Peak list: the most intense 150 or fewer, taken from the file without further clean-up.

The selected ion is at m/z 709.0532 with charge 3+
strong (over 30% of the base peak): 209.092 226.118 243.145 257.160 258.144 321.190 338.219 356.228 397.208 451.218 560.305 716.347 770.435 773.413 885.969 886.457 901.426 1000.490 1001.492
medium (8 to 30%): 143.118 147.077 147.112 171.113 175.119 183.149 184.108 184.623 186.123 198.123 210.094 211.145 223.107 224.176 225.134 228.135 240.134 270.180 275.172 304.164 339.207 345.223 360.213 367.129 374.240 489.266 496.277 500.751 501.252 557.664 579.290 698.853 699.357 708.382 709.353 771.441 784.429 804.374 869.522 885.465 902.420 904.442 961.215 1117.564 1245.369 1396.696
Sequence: NKLPPAAGGQHGQVPIADVQK, high, 90%
Mods: none
Chemical formula: C93H153N29O28
Calculated mass: 2124.1440 Da
Explained intensity: 42%
Bonds covered: 9 of 20
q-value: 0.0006
Source protein: Dolichyl-phosphate-mannose--protein mannosyltransferase (MMYC01_206381, A0A175W0P5)
Position in protein: 770-790
Measured neutral mass: 2124.138 Da
Annotation: b3 at 356.228 | b2-NH3 at 226.118 | b2 at 243.145 | y7 at 770.435 | b3-H2O at 338.219 | int PIAD at 397.208 | y2-NH3 at 258.144 | y18^2 iso1 at 885.969 | y2-H2O at 257.160 | y5 at 560.305 | y7 iso1 at 771.441 | y18^2 at 885.465 | y4 at 489.266 | int PAA at 240.134 | int PIADV at 496.277 | y8 at 869.522 | b3-NH3 at 339.207 | y3 at 374.240 | y2 at 275.172 | y1 at 147.112 | b2-H2O at 225.134

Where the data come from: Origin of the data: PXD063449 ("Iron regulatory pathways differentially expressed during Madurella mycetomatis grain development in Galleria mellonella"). Species of origin: Madurella mycetomatis. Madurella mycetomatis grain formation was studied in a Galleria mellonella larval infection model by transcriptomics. Sample conditions: strain: MM55; material: mycelia; treatment: iron limitation; time: 7 days; medium: iron-deplete yeast nitrogen base with glucose and glutamine, pH 6.5; extract: SDS lysate, FASP tryptic digest. Enzyme: trypsin. The instrument was Q Exactive, and the fragmentation method was HCD.